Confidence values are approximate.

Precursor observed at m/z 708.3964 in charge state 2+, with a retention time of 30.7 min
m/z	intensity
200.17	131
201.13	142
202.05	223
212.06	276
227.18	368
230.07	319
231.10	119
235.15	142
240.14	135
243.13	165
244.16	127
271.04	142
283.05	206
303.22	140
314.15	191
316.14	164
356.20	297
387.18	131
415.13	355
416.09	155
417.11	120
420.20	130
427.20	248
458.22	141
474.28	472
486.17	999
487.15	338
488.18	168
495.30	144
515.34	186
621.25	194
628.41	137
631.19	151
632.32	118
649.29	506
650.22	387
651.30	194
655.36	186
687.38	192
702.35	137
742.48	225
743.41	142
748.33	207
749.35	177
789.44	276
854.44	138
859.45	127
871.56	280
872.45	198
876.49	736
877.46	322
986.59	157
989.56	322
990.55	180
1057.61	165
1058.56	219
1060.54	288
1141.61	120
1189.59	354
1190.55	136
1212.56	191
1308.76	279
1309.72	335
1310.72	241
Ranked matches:
1. LLEAISSLDGKNR - secure
Formula: C60H106N18O21
Calculated mass: 1414.7780 Da
Error: +0.2 ppm
Bonds covered: 7 of 12
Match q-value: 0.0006
Protein: U3 small nucleolar RNA-associated protein 14 homolog A (UTP14A, Q9BVJ6)
Residues: 46-58
Precursor neutral mass: 1414.778 Da
Peak annotations: 474.28: y(4), 702.35: y(6), 789.44: y(7), 876.49: y(8), 989.56: y(9), 495.30: y(9) 2+, 1060.54: y(10), 1189.59: y(11), 227.18: b(2), 356.20: b(3), 427.20: b(4), 859.45: y(8)-NH3, 877.46: y(8) M+1, 990.55: y(9) M+1, 1190.55: y(11) M+1

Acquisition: The sample was sourced from Homo sapiens. Proximity labeling with split TurboID in HEK293A cells co-transfected with NTD-RRP1B and CTD-PP1g, labeled with biotin for 4 h, to identify proteins near the RRP1B–PP1γ complex. Biotinylated proteins were affinity-purified and either digested on-bead or separated by SDS-PAGE. Digestion was done with trypsin. Recorded with HCD fragmentation (instrument: LTQ Orbitrap). Low-resolution MS/MS; allow 0.5 m/z on fragment masses.